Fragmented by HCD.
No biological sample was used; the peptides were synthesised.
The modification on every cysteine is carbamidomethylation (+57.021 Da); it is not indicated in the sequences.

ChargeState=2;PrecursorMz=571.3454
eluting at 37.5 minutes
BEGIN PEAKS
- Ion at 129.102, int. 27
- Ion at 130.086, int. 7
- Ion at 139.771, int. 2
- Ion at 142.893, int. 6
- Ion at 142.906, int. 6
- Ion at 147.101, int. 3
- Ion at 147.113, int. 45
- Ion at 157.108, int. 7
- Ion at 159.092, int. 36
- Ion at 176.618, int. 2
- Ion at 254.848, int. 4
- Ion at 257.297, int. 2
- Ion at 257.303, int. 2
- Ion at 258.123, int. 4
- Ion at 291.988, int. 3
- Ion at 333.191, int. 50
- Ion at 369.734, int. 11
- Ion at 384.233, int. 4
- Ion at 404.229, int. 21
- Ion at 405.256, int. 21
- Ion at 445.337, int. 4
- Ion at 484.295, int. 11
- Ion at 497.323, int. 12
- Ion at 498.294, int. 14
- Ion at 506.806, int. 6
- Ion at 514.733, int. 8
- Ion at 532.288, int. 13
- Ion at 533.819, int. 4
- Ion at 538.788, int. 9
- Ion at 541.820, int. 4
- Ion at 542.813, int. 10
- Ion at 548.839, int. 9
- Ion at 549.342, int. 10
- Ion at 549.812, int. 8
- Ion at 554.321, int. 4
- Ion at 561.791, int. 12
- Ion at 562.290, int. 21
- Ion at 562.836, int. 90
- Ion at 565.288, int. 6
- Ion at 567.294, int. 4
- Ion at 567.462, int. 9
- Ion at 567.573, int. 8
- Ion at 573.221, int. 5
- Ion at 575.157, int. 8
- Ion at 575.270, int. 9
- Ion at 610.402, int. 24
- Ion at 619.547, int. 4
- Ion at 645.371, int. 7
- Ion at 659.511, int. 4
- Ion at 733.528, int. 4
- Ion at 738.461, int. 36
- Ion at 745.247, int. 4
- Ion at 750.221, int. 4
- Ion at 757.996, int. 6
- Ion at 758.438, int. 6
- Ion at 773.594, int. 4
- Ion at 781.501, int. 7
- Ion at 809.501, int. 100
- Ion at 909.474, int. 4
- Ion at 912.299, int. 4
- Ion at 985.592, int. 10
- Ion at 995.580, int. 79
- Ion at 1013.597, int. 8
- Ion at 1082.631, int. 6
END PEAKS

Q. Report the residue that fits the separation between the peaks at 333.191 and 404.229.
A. The observed gap, 71.038, agrees with the residue mass of alanine (A), 71.037.

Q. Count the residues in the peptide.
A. Peptide length = 9 residues.

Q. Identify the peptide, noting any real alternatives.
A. RNLLLQAWK
Confidence in the match: 0.99

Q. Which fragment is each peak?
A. 809.501: b7, 562.836: prec-NH3 2+, 995.580: b8, 333.191: y2, 147.113: y1, 159.092: immonium W, 738.461: b6, 129.102: y1-H2O, 610.402: b5, 405.256: b7 2+, 404.229: y3, 498.294: b8 2+, 532.288: y4, 497.323: b4, 369.734: b6 2+, 985.592: y8, 130.086: y1-NH3, 645.371: y5, 781.501: a7, 258.123: int. AW, 384.233: b3

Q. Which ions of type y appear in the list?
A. y1, y2, y3, y4, y5 and y8.

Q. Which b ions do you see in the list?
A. b3, b4, b5, b6, b7 and b8.

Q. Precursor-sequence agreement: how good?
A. That is an error of -0.5 ppm, since the calculated m/z is 571.3457.

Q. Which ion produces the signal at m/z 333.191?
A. The signal at m/z 333.191 corresponds to y2, namely the last 2 residues (WK), charge 1+.